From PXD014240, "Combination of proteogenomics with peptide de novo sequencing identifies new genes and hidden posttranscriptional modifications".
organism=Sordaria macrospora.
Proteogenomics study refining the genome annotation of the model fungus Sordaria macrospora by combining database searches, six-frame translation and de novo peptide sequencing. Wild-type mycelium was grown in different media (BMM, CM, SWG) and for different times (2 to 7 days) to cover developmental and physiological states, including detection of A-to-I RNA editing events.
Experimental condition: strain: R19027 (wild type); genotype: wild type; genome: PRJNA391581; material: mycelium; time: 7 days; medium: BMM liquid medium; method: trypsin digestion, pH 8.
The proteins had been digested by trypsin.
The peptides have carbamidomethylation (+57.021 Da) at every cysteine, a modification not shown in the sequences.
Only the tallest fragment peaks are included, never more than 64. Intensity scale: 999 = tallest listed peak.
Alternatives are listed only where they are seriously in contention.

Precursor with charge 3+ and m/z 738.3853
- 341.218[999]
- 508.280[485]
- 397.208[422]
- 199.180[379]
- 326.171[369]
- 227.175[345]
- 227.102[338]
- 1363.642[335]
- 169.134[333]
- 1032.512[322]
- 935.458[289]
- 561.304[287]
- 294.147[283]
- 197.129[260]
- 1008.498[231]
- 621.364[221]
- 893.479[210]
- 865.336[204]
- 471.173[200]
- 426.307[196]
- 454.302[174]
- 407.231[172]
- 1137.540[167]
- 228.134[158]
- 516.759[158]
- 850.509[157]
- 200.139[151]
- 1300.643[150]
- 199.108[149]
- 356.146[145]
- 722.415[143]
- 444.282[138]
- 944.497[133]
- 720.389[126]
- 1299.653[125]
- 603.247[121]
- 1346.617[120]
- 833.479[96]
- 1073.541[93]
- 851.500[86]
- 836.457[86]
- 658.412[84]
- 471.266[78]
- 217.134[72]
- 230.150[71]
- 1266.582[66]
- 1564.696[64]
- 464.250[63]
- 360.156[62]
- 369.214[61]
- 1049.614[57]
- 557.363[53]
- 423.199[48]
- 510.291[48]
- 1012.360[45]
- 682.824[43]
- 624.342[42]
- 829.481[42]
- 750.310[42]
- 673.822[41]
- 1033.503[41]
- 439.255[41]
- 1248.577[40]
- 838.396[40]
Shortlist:
  LLNLPVEAPEEDGNTLTLM[Oxidation]K (confidence 99%)
Modifications: oxidation on M19
Formula: C96H161N23O34S
Calculated mass: 2212.1297 Da
Explained intensity: 74%
Protein match: RAD50-interacting protein 1 (SMACR_03709, A0A8S9A0Y9)
Residues: 722-741
Taxon: Sordaria macrospora
Measured neutral mass: 2212.134 Da
Assignments: 341.218 b(3); 508.280 y(4); 397.208 internal-PVEA; 199.180 a(2); 326.171 internal-PVE; 227.175 b(2); 227.102 internal-PE; 1363.642 y(12); 169.134 internal-PV-28; 294.147 y(2); 197.129 internal-PV; 1008.498 y(9); 621.364 y(5); 893.479 y(8); 471.173 internal-PEED; 426.307 a(4); 454.302 b(4); 407.231 y(3); 1137.540 y(10); 228.134 internal-LN; 850.509 b(8); 200.139 internal-LN-28; 199.108 internal-PE-28; 356.146 internal-PEE; 722.415 y(6); 444.282 y(4)-64; 1346.617 y(12)-17; 833.479 b(8)-17; 1073.541 y(10)-64; 836.457 y(7); 658.412 y(6)-64; 230.150 y(2)-64; 1266.582 y(11); 557.363 y(5)-64; 829.481 y(8)-64; 673.822 y(12)-17^2; 439.255 internal-LPVE; 1248.577 y(11)-18